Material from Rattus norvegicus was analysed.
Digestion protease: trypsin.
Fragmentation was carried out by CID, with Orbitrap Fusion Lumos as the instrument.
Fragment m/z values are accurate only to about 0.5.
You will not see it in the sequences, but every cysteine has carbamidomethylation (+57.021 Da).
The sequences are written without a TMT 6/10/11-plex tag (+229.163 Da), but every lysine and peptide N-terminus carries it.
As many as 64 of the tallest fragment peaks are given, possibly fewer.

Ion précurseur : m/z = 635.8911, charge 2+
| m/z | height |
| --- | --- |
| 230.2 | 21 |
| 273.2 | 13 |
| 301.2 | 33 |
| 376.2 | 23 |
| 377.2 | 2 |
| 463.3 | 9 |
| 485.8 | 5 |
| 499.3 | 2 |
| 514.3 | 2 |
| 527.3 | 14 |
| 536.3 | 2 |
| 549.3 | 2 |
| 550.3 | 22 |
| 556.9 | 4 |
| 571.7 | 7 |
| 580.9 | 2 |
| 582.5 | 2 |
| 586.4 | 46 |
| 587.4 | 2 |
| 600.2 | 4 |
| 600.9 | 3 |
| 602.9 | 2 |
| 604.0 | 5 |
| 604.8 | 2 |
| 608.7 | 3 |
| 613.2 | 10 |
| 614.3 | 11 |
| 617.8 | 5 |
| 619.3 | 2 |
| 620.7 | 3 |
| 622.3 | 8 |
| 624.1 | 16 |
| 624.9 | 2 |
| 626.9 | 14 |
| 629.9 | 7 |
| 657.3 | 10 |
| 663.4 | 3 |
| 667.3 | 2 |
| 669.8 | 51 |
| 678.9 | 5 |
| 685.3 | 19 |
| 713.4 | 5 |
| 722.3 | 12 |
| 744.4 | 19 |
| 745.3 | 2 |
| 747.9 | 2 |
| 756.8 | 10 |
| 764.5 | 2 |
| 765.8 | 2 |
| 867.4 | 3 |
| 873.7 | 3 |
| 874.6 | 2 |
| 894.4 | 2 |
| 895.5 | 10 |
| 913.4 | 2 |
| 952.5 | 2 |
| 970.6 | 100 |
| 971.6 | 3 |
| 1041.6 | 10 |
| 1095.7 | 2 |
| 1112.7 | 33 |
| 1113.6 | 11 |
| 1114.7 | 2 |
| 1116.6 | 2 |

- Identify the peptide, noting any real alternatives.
  APESAPLK (firm)

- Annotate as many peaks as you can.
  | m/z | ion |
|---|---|
| 273.2 | a1 |
| 301.2 | b1 |
| 376.2 | y1 |
| 377.2 | y1 M+1 |
| 485.8 | y7++ |
| 499.3 | a3 |
| 527.3 | b3 |
| 586.4 | y3 |
| 587.4 | y3 M+1 |
| 614.3 | b4 |
| 626.9 | p-H2O++ |
| 657.3 | y4 |
| 667.3 | b5-H2O |
| 685.3 | b5 |
| 744.4 | y5 |
| 745.3 | y5 M+1 |
| 764.5 | b6-H2O |
| 895.5 | b7 |
| 952.5 | y7-H2O |
| 970.6 | y7 |
| 971.6 | y7 M+1 |

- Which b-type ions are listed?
  b1, b3, b4, b5 and b7.